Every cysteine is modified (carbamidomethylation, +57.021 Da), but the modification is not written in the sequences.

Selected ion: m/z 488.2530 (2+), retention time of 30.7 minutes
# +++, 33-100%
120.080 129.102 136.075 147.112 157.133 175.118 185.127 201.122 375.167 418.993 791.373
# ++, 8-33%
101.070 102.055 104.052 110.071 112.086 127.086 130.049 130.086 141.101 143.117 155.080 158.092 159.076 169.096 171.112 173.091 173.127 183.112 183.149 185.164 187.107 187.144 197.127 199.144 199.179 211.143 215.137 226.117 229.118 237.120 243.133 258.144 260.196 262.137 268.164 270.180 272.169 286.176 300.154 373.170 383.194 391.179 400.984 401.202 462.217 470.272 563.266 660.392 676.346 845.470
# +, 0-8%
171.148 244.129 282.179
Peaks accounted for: y1 +K 147.112; y2 +D 262.137; y3 +E 391.179; y4 +A 462.217; y5 +T 563.266; y6 +L 676.346; y7 +D 791.373; b2 +AL 185.127; b3 +D 300.154; y1-H2O 129.102; y1-NH3 130.086; y2-H2O 244.129; y3-H2O 373.170; a2 157.133; internal-LTA-H2O 268.164; internal-LTA 286.176; internal-DLTA 401.202; immonium E 102.055
Shortlist:
  ALDLTAEDK [99%]
Mods: none; Molecular formula: C41H70N10O17; Precursor mass error: -0.6 ppm; Bond coverage: 7 of 8; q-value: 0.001; Residues whose order the peaks leave open: A1-L2

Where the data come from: The proteins had been digested by trypsin. The peptides were measured on Q Exactive HF-X.